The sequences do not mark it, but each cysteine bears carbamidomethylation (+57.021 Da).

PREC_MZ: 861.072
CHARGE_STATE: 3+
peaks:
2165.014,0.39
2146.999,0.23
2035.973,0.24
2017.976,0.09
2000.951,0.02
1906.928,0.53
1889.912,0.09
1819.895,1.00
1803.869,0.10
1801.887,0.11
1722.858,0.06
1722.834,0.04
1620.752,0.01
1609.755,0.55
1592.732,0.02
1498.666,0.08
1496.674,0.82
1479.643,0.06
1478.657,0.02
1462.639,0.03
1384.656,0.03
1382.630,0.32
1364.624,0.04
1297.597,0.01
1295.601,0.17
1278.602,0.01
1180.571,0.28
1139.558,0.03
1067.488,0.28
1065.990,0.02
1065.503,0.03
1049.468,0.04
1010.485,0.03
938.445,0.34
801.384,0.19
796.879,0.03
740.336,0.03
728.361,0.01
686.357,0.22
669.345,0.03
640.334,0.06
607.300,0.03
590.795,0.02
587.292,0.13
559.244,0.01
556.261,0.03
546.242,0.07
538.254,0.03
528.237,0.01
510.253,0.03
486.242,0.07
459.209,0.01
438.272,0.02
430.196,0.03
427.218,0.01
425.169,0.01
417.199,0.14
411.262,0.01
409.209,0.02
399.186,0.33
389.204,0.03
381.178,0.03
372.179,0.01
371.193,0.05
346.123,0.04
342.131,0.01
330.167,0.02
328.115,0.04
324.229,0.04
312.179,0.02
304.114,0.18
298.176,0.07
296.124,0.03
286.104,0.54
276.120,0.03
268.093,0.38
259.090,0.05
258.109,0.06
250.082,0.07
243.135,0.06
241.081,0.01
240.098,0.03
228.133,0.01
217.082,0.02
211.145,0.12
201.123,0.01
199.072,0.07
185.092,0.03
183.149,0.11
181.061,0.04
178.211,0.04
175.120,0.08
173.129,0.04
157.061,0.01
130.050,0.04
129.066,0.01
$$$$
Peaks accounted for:
m/z 130.050: b1
m/z 173.129: internal SI-CO
m/z 175.120: y1
m/z 183.149: internal PI-CO
m/z 185.092: internal SP
m/z 199.072: b2-H2O
m/z 201.123: internal SI
m/z 211.145: internal PI
m/z 217.082: b2
m/z 228.133: internal IN
m/z 243.135: internal IE
m/z 276.120: a3
m/z 286.104: b3-H2O
m/z 298.176: internal SPI
m/z 304.114: b3
m/z 312.179: y2
m/z 324.229: internal PII
m/z 328.115: internal EES-H2O
m/z 330.167: internal SIE
m/z 346.123: internal EES
m/z 372.179: internal IEE
m/z 389.204: a4
m/z 399.186: b4-H2O
m/z 411.262: internal SPII
m/z 417.199: b4
m/z 427.218: internal ESPI
m/z 430.196: internal INSD
m/z 438.272: internal PIIN
m/z 459.209: internal SIEE
m/z 486.242: y4
m/z 528.237: b5-H2O
m/z 546.242: b5
m/z 587.292: y5
m/z 590.795: y10 2+
m/z 640.334: internal PIINSD
m/z 686.357: y6
m/z 801.384: y7
m/z 938.445: y8
m/z 1049.468: y9-H2O
m/z 1067.488: y9
m/z 1139.558: y20 2+
m/z 1180.571: y10
m/z 1295.601: y11
m/z 1364.624: y12-H2O
m/z 1382.630: y12
m/z 1478.657: y13-H2O
m/z 1479.643: y13-NH3
m/z 1496.674: y13
m/z 1592.732: y14-NH3
m/z 1609.755: y14
m/z 1722.834: y15
m/z 1801.887: y16-H2O
m/z 1819.895: y16
m/z 1889.912: y17-NH3
m/z 1906.928: y17
m/z 2017.976: y18-H2O
m/z 2035.973: y18
m/z 2146.999: y19-H2O
m/z 2165.014: y19
Candidate sequences:
  [+42.0106]-SSSIEESPIINSDIEHDVTSSHR - 99%
Modified residues: acetylation on the N-terminus; Molecular formula: C106H169N31O44; Cleavages seen: 21 of 22; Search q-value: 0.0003; Taxon: Trichoplusia ni; Precursor neutral mass: 2580.194 Da

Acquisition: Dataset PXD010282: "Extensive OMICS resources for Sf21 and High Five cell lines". Species in the dataset: Spodoptera frugiperda and Trichoplusia ni. The sample: strain: High Five; material: cells; extract: tryptic peptides, high pH reversed-phase prefractionated; method: MaxQuant Andromeda peak list, HCD FTMS. Proteins were digested with trypsin. Charge deconvolution was applied to those fragments whose charge was readable.